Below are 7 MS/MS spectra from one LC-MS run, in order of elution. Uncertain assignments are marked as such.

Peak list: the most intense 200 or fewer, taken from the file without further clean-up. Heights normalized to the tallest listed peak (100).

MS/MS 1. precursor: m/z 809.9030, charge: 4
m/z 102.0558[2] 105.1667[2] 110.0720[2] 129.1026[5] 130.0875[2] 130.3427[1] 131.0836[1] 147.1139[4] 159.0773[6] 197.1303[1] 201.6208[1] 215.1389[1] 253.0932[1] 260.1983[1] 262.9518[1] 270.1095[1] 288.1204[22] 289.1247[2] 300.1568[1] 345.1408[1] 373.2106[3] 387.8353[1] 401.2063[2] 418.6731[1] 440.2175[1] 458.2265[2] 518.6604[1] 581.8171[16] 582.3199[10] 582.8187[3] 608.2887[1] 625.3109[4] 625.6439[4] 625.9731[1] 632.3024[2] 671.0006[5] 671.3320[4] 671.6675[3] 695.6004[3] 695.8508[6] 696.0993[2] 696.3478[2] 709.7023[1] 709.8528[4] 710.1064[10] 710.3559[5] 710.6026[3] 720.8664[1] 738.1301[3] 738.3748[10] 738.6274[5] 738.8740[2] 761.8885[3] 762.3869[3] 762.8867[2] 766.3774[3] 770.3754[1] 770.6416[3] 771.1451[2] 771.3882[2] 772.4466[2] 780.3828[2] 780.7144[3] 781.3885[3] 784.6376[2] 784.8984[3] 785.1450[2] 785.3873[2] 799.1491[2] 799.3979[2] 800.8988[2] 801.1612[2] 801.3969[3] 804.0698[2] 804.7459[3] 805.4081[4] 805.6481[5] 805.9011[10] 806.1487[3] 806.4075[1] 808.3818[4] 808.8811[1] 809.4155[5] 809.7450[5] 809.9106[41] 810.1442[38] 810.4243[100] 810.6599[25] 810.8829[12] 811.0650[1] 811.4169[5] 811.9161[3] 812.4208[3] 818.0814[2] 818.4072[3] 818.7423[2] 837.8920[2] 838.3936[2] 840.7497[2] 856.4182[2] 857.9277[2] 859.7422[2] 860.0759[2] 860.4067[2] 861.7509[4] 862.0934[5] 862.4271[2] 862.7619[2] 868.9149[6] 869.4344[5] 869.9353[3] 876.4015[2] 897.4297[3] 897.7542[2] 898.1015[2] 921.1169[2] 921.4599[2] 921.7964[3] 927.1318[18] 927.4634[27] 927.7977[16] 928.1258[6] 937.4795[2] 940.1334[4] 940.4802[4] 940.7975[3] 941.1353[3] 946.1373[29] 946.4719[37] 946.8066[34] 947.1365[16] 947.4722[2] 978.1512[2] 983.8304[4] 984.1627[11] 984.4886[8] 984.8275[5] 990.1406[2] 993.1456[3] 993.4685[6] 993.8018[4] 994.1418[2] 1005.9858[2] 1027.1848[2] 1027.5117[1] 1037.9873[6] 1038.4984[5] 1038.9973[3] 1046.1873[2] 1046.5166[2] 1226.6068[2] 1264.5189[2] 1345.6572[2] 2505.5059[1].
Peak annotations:
y1: 147.11
y2: 260.20
y10 2+: 581.82
y14 2+: 761.89
y17 3+: 625.31
y18 2+: 1005.99
y18 3+: 671.00
y21 3+: 780.38
y22 3+: 818.08
y23 3+: 861.75
y25 3+: 927.13
y26 3+: 946.14
y27 3+: 983.83
y27 4+: 738.13
y29 4+: 784.64
b2: 159.08
b3: 288.12
b4: 401.21
b5: 458.23
b8: 785.39
b12: 1226.61
b16 2+: 857.93
b20 2+: 1037.99
b28 3+: 993.15
y1-H2O: 129.10
y1-NH3: 130.09
y13-NH3 2+: 709.85
b3-H2O: 270.11
b5-H2O: 440.22
b10-H2O: 937.48
b13-H2O: 1345.66
b15-H2O 2+: 799.40
a2: 131.08
a4: 373.21
prec-H2O 4+: 805.41
prec-NH3 4+: 805.65
int. PV: 197.13
int. DH: 253.09
int. GEI: 300.16
Imm-E: 102.06
Imm-H: 110.07
b3 isotope: 289.12
y10 2+ isotope: 582.32
y10 2+ 2nd isotope: 582.82
y17 3+ isotope: 625.64
y17 3+ 2nd isotope: 625.97
y18 3+ isotope: 671.33
y18 3+ 2nd isotope: 671.67
y13-NH3 2+ isotope: 710.36
y14 2+ isotope: 762.39
y14 2+ 2nd isotope: 762.89
y21 3+ isotope: 780.71
prec-NH3 4+ isotope: 805.90
prec-NH3 4+ 2nd isotope: 806.15
y25 3+ isotope: 927.46
y25 3+ 2nd isotope: 927.80
y25 3+ 3rd isotope: 928.13
y26 3+ isotope: 946.47
y26 3+ 2nd isotope: 946.81
y26 3+ 3rd isotope: 947.14
y27 3+ isotope: 984.16
y27 3+ 2nd isotope: 984.49
y27 3+ 3rd isotope: 984.83
Peptide: TGEIGPVMLGRDHHDVSGTDSPFRETANIK (prob. 90%)
Precursor error: +4.6 ppm | Explained intensity: 47% | Bonds covered: 14 of 29

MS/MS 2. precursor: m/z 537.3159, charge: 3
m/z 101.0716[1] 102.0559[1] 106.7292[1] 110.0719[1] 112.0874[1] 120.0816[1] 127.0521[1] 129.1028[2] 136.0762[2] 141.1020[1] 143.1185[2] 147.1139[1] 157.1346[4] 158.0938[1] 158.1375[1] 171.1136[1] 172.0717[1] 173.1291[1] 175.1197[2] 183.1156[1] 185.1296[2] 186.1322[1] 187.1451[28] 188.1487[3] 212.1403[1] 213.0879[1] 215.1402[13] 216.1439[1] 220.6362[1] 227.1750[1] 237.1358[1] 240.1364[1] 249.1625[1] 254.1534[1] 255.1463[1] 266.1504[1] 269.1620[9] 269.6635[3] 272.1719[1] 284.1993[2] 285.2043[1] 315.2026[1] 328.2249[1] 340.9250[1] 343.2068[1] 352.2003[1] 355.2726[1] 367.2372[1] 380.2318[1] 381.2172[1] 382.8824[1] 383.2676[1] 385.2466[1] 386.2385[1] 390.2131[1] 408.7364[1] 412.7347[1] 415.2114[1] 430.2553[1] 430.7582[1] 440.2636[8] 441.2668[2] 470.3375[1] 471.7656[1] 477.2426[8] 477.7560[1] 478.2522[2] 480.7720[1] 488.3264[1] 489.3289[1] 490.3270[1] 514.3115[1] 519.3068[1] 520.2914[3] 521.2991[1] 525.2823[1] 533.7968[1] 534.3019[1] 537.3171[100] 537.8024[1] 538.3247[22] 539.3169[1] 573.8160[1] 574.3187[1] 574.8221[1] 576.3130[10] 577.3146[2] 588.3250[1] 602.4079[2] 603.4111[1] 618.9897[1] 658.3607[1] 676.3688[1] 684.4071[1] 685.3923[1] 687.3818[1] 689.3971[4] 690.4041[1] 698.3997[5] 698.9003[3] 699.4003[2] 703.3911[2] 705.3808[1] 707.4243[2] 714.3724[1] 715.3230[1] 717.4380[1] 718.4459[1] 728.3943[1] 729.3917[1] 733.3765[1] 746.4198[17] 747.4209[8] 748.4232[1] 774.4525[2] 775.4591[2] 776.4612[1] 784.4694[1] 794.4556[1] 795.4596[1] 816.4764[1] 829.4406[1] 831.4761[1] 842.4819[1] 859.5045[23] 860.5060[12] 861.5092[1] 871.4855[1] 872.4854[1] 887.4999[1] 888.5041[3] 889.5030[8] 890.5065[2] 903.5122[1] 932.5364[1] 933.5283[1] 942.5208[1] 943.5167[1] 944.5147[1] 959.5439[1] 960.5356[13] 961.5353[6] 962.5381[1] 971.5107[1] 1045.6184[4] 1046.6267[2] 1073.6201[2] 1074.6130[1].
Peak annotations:
y1: 175.12
y2: 272.17
y3: 343.21
y4: 440.26
y4 2+: 220.64
y5 2+: 269.16
y7: 707.42
y8: 794.46
y13 2+: 698.40
b2: 215.14
b6: 703.39
b6 2+: 352.20
b7: 816.48
b7 2+: 408.74
b8: 903.51
b9: 960.54
b9 2+: 480.77
b10: 1073.62
y1-NH3: 158.09
y2-NH3: 255.15
y5-NH3: 520.29
y13-H2O 2+: 689.40
y14-NH3 2+: 746.42
b3-H2O: 254.15
b9-H2O: 942.52
b9-H2O 2+: 471.77
a2: 187.15
a9: 932.54
a10: 1045.62
prec 3+: 537.32
int. LG-CO: 143.12
int. LG: 171.11
int. PPA: 266.15
Imm-Q: 101.07
Imm-R-NH3: 112.09
Imm-F: 120.08
a2 isotope: 188.15
b2 isotope: 216.14
y5 2+ isotope: 269.66
y4 isotope: 441.27
y5-NH3 isotope: 521.30
y13 2+ isotope: 698.90
y13 2+ 2nd isotope: 699.40
y8 isotope: 795.46
b9-H2O isotope: 943.52
b9-H2O 2nd isotope: 944.51
b9 isotope: 961.54
b9 2nd isotope: 962.54
a10 isotope: 1046.63
Peptide: TLGRFQLSGIPPAPR (prob. 99%)
Precursor error: +9.8 ppm | Explained intensity: 60% | Bonds covered: 10 of 14
Probable co-eluting peptide: TILGLVSSQR (2+, m/z 537.32): b3 328.22, b4 385.25, y3 390.21, y4 477.24, y5 576.31, y8 859.50

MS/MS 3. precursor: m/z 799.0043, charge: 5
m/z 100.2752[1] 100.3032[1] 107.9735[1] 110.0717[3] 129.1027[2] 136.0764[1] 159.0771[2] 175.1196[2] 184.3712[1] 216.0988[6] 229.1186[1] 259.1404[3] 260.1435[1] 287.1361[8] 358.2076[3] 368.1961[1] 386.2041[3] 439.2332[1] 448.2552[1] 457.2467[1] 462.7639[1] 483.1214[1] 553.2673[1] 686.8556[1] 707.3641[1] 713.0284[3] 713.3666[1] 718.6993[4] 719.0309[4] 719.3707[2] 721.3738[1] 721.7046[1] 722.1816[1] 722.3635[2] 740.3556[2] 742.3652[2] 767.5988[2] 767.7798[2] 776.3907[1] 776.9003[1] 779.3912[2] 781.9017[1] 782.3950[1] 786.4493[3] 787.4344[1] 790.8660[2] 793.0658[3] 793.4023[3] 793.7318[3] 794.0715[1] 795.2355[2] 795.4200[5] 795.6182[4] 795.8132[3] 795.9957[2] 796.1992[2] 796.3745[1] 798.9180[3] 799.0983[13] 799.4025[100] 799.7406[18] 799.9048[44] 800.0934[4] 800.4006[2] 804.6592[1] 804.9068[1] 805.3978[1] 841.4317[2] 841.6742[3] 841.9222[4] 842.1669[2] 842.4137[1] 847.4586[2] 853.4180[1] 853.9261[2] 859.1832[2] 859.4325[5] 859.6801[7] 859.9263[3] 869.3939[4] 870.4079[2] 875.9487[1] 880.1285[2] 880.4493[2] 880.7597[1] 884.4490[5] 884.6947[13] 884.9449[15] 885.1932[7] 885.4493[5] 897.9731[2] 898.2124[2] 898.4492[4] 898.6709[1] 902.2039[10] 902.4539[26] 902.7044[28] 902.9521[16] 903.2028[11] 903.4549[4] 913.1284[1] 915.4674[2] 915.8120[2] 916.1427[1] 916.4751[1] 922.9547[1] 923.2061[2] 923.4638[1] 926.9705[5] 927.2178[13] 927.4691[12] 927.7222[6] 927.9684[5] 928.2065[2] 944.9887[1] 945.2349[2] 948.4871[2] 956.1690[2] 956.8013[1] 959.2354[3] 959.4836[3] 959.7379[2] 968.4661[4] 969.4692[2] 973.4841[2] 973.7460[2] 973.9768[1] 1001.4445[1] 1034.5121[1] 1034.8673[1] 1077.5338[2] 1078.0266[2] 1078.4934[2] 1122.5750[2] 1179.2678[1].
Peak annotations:
y1: 175.12
y4: 448.26
y6: 740.36
y7: 869.39
y8: 968.47
y9 2+: 553.27
y24 3+: 915.47
b2: 159.08
b3: 216.10
b4: 287.14
b5: 386.20
b6: 457.25
b9: 776.39
y2-NH3: 259.14
b5-H2O: 368.20
b6-H2O: 439.23
a5: 358.21
Imm-H: 110.07
Imm-Y: 136.08
y2-NH3 isotope: 260.14
y8 isotope: 969.47
Peptide: TGGAVATAFDQIDKAPEERERGITISTAHVEYETATR (prob. 90%)
Precursor error: +3.3 ppm | Explained intensity: 9% | Bonds covered: 13 of 36

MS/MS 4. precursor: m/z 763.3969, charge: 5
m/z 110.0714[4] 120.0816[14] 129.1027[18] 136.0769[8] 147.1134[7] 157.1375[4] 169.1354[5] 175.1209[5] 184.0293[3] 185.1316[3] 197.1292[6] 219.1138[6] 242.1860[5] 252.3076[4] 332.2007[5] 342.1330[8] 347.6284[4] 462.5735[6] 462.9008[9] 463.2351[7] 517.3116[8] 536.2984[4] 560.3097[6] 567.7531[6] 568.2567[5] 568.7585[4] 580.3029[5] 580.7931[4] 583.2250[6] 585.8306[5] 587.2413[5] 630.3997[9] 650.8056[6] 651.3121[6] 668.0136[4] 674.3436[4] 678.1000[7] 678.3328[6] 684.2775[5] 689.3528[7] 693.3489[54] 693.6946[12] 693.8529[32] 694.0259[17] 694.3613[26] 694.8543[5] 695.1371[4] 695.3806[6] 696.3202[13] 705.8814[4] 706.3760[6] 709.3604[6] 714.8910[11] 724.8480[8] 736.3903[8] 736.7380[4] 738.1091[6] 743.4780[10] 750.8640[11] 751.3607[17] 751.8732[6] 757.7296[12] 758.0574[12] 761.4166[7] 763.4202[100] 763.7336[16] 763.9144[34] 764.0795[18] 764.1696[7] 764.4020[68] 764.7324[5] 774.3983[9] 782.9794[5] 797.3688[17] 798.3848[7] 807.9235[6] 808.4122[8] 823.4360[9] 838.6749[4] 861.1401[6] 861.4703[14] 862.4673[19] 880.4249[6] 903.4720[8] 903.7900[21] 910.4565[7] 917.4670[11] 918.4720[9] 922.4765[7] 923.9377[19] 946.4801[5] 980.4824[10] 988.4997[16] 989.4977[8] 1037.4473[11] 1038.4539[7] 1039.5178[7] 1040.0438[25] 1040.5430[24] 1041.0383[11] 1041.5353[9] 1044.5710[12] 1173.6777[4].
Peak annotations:
y1: 175.12
y10 2+: 580.30
y12 2+: 693.35
y12 3+: 462.57
y13 2+: 750.86
y19 2+: 1040.04
y19 3+: 693.69
y20 3+: 736.39
b5: 583.23
b6: 696.32
b9: 1037.45
b10 2+: 567.75
int. PED: 342.13
Imm-H: 110.07
Imm-F: 120.08
b10 2+ isotope: 568.26
b10 2+ 2nd isotope: 568.76
y12 2+ isotope: 693.85
y19 3+ isotope: 694.03
y19 3+ 2nd isotope: 694.36
y13 2+ isotope: 751.36
b9 isotope: 1038.45
y19 2+ isotope: 1040.54
y19 2+ 2nd isotope: 1041.04
y19 2+ 3rd isotope: 1041.54
Peptide: EMNHALPEDPVLFLKPPSALLDPEAEIERPAMSR (prob. 90%)
Precursor error: +5.3 ppm | Explained intensity: 30% | Bonds covered: 10 of 33
Probable co-eluting peptide: THMAQDIIENFADLEGQEVK (3+, m/z 763.37): y1 147.11, y5 560.31, y6 689.35, b7 797.37, b8 910.46, y8 917.47, y9 988.50

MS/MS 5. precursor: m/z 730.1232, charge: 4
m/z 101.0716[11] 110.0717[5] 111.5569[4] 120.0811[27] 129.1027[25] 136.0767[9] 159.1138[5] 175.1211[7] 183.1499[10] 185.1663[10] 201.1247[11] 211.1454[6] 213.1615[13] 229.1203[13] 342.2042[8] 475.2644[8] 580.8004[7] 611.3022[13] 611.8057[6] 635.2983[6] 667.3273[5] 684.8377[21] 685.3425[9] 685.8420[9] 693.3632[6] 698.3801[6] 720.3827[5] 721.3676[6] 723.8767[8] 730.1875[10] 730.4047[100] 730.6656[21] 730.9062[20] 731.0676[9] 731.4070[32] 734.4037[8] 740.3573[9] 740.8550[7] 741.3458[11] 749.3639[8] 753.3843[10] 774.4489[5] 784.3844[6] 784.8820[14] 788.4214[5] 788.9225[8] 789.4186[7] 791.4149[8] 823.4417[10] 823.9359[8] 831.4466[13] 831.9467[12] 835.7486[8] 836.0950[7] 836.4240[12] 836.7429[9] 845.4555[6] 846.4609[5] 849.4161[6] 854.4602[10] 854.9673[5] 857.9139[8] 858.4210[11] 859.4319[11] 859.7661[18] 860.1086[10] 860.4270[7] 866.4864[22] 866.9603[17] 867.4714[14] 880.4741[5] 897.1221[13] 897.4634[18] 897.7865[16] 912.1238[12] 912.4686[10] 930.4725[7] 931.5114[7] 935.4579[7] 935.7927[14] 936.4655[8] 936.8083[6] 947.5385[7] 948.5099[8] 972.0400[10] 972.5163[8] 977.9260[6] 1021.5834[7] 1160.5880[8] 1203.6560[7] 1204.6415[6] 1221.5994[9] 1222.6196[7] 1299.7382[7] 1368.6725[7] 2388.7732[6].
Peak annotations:
y1: 175.12
y4: 475.26
y6: 734.40
y11: 1221.60
y11 2+: 611.30
y12: 1368.67
y12 2+: 684.84
y14 2+: 784.38
y15 2+: 857.91
y22 3+: 835.75
y23 3+: 859.43
y24 3+: 897.12
y25 3+: 935.46
b2: 229.12
b3: 342.20
b11: 1203.66
y13-NH3 2+: 740.36
b8-H2O: 930.47
a2: 201.12
Imm-Q: 101.07
Imm-F: 120.08
Imm-Y: 136.08
y11 2+ isotope: 611.81
y12 2+ isotope: 685.34
y12 2+ 2nd isotope: 685.84
y13-NH3 2+ isotope: 740.86
y15 2+ isotope: 858.42
y23 3+ isotope: 859.77
y24 3+ isotope: 897.46
y25 3+ isotope: 935.79
Peptide: LDLASYRELAAFAQFGSDLDKMTQAR (prob. 90%)
Precursor error: +6.7 ppm | Explained intensity: 31% | Bonds covered: 11 of 25

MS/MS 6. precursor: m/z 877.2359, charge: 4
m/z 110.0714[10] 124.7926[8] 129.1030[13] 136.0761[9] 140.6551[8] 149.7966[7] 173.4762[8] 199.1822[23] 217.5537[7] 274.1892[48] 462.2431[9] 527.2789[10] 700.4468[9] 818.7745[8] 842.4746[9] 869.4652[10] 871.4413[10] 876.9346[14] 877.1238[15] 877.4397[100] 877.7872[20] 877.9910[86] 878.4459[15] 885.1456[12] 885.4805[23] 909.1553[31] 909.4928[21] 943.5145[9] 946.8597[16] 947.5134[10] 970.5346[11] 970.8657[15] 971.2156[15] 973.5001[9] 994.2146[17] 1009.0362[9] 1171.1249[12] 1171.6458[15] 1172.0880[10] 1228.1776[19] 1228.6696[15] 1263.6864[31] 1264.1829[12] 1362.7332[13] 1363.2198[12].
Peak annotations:
y2: 274.19
y22 2+: 1171.12
y23 3+: 818.77
y25 3+: 885.15
y26 2+: 1362.73
y11-NH3: 1263.69
a2: 199.18
Imm-H: 110.07
y25 3+ isotope: 885.48
Peptide: IIDNAAALAQALSAEGFRLVSGGTDNHLVLVDVR (prob. 60%)

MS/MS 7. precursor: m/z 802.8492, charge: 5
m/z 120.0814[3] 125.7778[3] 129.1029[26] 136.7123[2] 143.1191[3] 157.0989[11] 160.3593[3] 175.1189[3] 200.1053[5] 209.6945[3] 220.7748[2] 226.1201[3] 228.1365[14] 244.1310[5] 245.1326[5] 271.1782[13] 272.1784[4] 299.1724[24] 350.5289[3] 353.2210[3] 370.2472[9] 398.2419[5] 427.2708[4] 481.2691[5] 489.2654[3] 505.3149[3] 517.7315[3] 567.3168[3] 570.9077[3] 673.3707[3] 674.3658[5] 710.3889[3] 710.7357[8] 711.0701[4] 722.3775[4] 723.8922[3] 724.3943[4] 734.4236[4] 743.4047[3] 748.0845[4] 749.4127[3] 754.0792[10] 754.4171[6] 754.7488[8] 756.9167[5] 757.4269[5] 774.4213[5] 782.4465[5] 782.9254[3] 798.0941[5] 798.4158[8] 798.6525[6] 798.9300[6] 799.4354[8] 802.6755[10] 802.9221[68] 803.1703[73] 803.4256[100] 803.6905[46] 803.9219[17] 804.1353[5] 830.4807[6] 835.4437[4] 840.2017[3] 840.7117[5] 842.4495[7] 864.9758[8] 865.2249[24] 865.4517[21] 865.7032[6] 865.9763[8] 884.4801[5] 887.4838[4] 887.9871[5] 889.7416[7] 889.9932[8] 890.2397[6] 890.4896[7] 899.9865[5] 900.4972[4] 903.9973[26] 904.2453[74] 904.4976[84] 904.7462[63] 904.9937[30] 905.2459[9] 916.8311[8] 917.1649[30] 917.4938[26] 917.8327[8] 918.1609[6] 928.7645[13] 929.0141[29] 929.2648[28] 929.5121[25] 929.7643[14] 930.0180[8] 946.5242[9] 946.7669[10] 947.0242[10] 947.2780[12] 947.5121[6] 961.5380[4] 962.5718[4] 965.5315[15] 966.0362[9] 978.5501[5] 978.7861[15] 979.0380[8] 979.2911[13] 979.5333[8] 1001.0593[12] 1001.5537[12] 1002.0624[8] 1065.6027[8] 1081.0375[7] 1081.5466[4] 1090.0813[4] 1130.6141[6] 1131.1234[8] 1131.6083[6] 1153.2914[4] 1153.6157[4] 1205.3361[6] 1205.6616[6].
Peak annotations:
y1: 175.12
y9: 961.54
y9 2+: 481.27
y11 2+: 567.32
y13 2+: 674.37
y14 2+: 723.89
y17 2+: 887.48
y19 2+: 965.53
y20 2+: 1001.06
y21 3+: 710.39
y22 3+: 748.08
b2: 157.10
b3: 228.14
b4: 299.17
b5: 398.24
y2-NH3: 271.18
y3-NH3: 370.25
y4-NH3: 427.27
a2: 129.10
prec-NH3 5+: 799.44
int. GAA: 200.11
int. SVG-H2O: 226.12
int. SVG: 244.13
y2-NH3 isotope: 272.18
y14 2+ isotope: 724.39
y17 2+ isotope: 887.99
y19 2+ isotope: 966.04
y20 2+ isotope: 1001.55
y20 2+ 2nd isotope: 1002.06
Peptide: VGAAVGVTDDTIERAEALLKAGVDVLVVDTAHGHSVGVLR (prob. 90%)
Precursor error: +12.4 ppm | Explained intensity: 16% | Bonds covered: 14 of 39

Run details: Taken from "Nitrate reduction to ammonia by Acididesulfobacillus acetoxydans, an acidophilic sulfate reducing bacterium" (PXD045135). The biological source of the sample is Acididesulfobacillus acetoxydans. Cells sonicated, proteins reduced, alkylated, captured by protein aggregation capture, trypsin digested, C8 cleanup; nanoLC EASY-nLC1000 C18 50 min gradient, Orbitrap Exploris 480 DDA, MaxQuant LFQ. Experimental condition: strain: DSM 29876; material: cells; medium: anoxic basal medium with glycerol and yeast extract; time: mid-exponential phase; treatment: nitrate as electron acceptor (20 mM nitrate). The digest was prepared with trypsin. Which instrument and fragmentation? Orbitrap Exploris 480 and HCD.